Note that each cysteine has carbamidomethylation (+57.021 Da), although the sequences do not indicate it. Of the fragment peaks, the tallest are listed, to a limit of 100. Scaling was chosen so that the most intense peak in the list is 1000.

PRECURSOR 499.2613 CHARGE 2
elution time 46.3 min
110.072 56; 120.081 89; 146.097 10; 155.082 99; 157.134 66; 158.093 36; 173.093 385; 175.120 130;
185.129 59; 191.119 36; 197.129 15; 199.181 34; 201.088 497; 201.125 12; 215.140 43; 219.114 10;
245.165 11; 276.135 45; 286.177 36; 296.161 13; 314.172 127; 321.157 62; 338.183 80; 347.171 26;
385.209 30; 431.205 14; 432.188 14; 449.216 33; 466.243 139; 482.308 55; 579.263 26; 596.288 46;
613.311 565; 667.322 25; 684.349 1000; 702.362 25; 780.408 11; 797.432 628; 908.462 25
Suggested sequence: AEIAFQYR
Confidence in the match: 0.99
Other contenders: none in contention
PTMs: none
Calculated mass: 996.5029 Da
Precursor error: +5.2 ppm
Share of listed intensity explained: 91%
Backbone bonds with an ion: 6 of 7
Protein's organism: Homo sapiens
Observed mass: 996.508 Da
Order not shown by the fragments: A1-E2
Ion assignments: imm F 120.081; int. IA-CO 157.134; y1-NH3 158.093; a2 173.093; y1 175.120; int. IA 185.129; int. AF-CO 191.119; b2 201.088; int. AF 219.114; int. FQ 276.135; a3 286.177; b3-H2O 296.161; b3 314.172; y2-NH3 321.157; y2 338.183; int. AFQ 347.171; b4 385.209; y3-NH3 449.216; y3 466.243; y4-NH3 596.288; y4 613.311; y5-NH3 667.322; y5 684.349; y6-NH3 780.408; y6 797.432; y7-H2O 908.462

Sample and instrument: The analysed material came from Homo sapiens. These are HCD spectra.